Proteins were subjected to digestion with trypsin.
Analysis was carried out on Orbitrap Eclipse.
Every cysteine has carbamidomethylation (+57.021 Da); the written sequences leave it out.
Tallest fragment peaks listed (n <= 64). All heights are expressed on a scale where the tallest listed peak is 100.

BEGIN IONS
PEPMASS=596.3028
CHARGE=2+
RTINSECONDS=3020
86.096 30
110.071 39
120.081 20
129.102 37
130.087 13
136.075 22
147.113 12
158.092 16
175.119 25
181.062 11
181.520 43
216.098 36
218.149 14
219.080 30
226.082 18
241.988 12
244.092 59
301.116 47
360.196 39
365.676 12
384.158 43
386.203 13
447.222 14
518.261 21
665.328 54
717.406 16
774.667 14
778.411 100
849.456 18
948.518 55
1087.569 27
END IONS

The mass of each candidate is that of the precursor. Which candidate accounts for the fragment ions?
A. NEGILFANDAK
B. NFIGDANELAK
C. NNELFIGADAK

Chosen: A (NEGILFANDAK).

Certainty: almost certain, 99%
Peak labels:
  86.10 imm(L/I)
  120.08 imm(F)
  129.10 y1-H2O
  130.09 y1-NH3
  147.11 y1
  216.10 a2
  218.15 y2
  226.08 b2-H2O
  244.09 b2
  301.12 b3
  447.22 y4
  518.26 y5
  665.33 y6
  778.41 y7
  948.52 y9